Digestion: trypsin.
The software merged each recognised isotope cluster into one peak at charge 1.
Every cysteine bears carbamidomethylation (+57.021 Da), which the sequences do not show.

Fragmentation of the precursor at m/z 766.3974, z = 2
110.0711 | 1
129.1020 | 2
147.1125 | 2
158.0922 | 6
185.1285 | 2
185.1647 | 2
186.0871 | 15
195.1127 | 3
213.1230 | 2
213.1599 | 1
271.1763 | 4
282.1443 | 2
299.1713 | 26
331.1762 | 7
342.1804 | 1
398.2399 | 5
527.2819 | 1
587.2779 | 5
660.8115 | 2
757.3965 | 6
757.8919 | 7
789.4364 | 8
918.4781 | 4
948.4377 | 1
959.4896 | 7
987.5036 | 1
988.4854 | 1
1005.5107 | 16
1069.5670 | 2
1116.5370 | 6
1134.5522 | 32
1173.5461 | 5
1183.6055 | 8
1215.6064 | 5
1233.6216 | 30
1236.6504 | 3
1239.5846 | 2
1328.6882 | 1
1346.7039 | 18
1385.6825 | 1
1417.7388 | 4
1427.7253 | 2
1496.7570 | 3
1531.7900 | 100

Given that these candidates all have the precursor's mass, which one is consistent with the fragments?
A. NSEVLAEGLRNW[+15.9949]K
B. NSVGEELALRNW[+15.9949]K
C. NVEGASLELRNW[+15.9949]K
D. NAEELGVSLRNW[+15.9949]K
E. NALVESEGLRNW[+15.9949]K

Option E: NALVESEGLRNW[+15.9949]K.

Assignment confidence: 0.90
Fragment assignments:
  1531.7900 prec
  1134.5522 y9
  1233.6216 y10
  299.1713 b3
  1346.7039 y11
  1005.5107 y8
  186.0871 b2
  789.4364 y6
  1183.6055 b11
  757.8919 prec-H2O(2+) M+1
  331.1762 y2-H2O
  1116.5370 y9-H2O
  158.0922 a2
  757.3965 prec-H2O(2+)
  398.2399 b4
  1215.6064 y10-H2O
  918.4781 y7
  1417.7388 y12
  271.1763 a3
  129.1020 y1-H2O
  147.1125 y1
  1069.5670 b10
  282.1443 b3-NH3
  185.1647 internal LV-CO
  185.1285 internal AL
  988.4854 y8-NH3
  213.1599 internal LV
  1385.6825 b12
  987.5036 y8-H2O
  527.2819 b5
  1328.6882 y11-H2O